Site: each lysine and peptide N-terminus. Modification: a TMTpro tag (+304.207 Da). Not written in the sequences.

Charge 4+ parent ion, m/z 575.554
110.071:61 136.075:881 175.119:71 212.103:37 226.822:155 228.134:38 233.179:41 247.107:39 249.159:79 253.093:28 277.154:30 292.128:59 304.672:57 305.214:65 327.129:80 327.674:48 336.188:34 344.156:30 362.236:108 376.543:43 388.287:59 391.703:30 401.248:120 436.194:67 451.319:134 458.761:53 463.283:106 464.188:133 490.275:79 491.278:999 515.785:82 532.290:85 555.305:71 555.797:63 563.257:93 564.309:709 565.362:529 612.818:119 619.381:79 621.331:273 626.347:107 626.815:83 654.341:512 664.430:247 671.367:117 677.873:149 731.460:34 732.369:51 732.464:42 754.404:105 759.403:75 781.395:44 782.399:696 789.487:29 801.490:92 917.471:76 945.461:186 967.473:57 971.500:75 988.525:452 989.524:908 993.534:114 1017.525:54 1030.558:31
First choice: GEYQYLNPNDHVNK
Reliability: almost certain, 99%
Could also be: nothing close
Mods: only the fixed ones; Formula: C90[13C]14H157N23[15N]4O31; Calculated monoisotopic mass: 2298.1890 Da; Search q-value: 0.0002; Measured neutral mass: 2298.187 Da; Residues the ladder does not order: none
Assignments:
110.071 61 H immonium
136.075 881 Y immonium
175.119 71 none
212.103 37 internal NP
226.822 155 none
228.134 38 internal LN
233.179 41 none
247.107 39 none
249.159 79 internal YL-CO
253.093 28 internal DH
277.154 30 internal YL
292.128 59 internal YQ
304.672 57 none
305.214 65 cleaved tag
327.129 80 internal PND
327.674 48 none
336.188 34 none
344.156 30 none
362.236 108 b1
376.543 43 y7^3+
388.287 59 none
391.703 30 none
401.248 120 y4^2+
436.194 67 none
451.319 134 y1
458.761 53 y5^2+
463.283 106 a2
464.188 133 internal PNDH
490.275 79 none
491.278 999 b2
515.785 82 y6^2+
532.290 85 none
555.305 71 y7-H2O^2+
555.797 63 y7-NH3^2+
563.257 93 internal PNDHV
564.309 709 y7^2+
565.362 529 y2
612.818 119 y8-NH3^2+
619.381 79 none
621.331 273 y8^2+
626.347 107 a3
626.815 83 none
654.341 512 b3
664.430 247 y3
671.367 117 none
677.873 149 y9^2+
731.460 34 none
732.369 51 none
732.464 42 none
754.404 105 a4
759.403 75 y10^2+
781.395 44 none
782.399 696 b4
789.487 29 none
801.490 92 y4
917.471 76 a5
945.461 186 b5
967.473 57 none
971.500 75 none
988.525 452 none
989.524 908 none
993.534 114 none
1017.525 54 none
1030.558 31 y6

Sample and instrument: Enzyme: trypsin. Acquisition was done on Orbitrap Fusion Lumos.